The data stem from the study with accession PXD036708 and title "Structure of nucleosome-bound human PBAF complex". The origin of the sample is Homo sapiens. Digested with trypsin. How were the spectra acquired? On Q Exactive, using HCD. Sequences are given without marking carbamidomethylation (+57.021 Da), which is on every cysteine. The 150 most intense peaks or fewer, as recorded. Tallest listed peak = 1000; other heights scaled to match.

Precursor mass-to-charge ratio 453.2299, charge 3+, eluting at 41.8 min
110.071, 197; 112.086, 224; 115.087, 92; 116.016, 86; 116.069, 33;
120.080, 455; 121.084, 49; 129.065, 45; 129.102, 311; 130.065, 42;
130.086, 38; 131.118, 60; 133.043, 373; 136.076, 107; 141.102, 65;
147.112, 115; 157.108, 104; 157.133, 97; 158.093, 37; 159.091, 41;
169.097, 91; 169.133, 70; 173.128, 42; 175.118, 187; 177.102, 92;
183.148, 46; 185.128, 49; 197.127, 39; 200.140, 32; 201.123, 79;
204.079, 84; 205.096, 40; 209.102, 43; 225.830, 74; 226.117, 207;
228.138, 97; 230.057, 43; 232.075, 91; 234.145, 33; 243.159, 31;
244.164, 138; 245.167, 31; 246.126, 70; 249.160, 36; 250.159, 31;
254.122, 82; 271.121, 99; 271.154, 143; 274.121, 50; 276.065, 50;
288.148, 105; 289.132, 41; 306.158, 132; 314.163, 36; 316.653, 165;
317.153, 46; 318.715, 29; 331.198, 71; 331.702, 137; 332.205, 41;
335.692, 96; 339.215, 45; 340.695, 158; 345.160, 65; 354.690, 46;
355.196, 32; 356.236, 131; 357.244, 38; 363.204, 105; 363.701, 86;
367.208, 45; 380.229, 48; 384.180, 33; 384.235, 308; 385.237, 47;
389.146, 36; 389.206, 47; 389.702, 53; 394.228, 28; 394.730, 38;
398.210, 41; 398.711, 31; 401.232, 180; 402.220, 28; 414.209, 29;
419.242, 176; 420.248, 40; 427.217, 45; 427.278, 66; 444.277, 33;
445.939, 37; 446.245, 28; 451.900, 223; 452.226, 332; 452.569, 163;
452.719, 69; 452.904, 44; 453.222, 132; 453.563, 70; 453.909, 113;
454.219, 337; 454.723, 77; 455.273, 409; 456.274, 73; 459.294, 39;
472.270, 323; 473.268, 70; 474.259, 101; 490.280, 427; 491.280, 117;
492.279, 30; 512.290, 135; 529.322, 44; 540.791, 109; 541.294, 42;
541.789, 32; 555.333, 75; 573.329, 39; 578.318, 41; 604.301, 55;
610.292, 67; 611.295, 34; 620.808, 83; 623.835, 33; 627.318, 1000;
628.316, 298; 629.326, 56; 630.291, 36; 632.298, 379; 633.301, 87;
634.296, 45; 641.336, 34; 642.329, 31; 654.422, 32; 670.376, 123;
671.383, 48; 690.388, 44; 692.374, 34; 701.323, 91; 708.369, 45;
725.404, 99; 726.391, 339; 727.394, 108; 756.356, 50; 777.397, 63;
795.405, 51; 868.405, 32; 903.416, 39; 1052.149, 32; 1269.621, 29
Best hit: not identified
Precursor neutral mass: 1356.668 Da